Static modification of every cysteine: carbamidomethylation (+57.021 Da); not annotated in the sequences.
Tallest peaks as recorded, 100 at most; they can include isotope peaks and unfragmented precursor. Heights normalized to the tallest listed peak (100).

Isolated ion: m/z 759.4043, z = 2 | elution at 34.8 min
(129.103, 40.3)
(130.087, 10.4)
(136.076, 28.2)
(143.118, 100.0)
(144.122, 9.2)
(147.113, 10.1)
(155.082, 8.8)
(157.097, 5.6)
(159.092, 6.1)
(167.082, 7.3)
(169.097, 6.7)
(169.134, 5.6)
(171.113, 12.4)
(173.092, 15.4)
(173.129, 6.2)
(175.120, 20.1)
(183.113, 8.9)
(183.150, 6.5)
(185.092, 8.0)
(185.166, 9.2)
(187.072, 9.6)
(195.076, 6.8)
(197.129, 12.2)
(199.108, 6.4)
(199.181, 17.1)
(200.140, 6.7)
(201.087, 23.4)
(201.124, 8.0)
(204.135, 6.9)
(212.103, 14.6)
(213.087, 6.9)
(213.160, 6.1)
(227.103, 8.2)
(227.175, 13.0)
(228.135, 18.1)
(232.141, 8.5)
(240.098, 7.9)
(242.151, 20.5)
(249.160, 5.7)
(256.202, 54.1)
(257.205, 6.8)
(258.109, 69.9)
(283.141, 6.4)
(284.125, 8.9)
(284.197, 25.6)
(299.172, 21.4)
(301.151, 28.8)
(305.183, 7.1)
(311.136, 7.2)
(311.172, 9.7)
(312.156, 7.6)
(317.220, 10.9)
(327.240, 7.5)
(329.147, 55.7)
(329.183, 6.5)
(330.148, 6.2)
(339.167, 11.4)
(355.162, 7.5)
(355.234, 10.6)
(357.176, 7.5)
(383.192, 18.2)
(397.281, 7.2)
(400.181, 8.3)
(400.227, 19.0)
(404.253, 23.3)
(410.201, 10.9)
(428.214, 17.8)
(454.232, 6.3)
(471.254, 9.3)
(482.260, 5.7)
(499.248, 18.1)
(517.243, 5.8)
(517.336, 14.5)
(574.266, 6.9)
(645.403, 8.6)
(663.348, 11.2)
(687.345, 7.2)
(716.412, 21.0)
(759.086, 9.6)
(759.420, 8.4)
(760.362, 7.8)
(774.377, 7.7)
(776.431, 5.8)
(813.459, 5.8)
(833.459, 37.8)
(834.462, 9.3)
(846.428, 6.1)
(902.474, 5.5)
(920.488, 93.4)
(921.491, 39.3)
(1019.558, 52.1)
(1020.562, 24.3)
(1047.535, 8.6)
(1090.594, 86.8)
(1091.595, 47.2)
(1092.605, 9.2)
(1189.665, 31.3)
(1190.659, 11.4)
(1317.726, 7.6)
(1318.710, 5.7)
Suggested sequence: AEGAVAVSGMQLSGLK, probability 99%
Modified residues: none | Explained intensity: 65% | Backbone bonds with an ion: 12 of 15 | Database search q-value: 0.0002 | Observed mass: 1516.794 Da | Residues whose order the peaks leave open: A1-E2, M10-Q11, G14-L15
Annotation: 147.113: y1+ | 317.220: y3+ | 404.253: y4+ | 517.336: y5+ | 776.431: y7+ | 833.459: y8+ | 920.488: y9+ | 1019.558: y10+ | 1090.594: y11+ | 1189.665: y12+ | 1317.726: y14+ | 201.087: b2+ | 258.109: b3+ | 329.147: b4+ | 428.214: b5+ | 499.248: b6+ | 129.103: y1-H2O+ | 130.087: y1-NH3+ | 902.474: y9-H2O+ | 240.098: b3-H2O+ | 311.136: b4-H2O+ | 410.201: b5-H2O+ | 173.092: a2+ | 301.151: a4+ | 471.254: a6+ | 143.118: int AV-CO | 171.113: int AV | 173.129: int LS-CO | 183.113: int LS-H2O | 187.072: int EG | 201.124: int LS | 228.135: int GAV | 242.151: int QL | 299.172: int GAVA | 311.172: int QLS-H2O | 329.183: int QLS | 357.176: int EGAV | 144.122: int AV-CO M+1 | 330.148: b4+ M+1 | 834.462: y8+ M+1 | 921.491: y9+ M+1 | 1020.562: y10+ M+1 | 1091.595: y11+ M+1 | 1092.605: y11+ M+2 | 1190.659: y12+ M+1

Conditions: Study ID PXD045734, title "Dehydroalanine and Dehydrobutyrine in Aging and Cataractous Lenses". Sample source (organism): Homo sapiens. Lens regions homogenized and split into water-soluble, urea-soluble and urea-insoluble fractions; reduced, alkylated, trypsin-digested, STAGE-tip cleaned; nanoLC C18 90-min gradient, Q Exactive Plus, data-dependent HCD MS/MS. Sample conditions: material: lens fiber cells; extract: urea-insoluble fraction. Proteins were cut into peptides with trypsin. Fragmentation: HCD.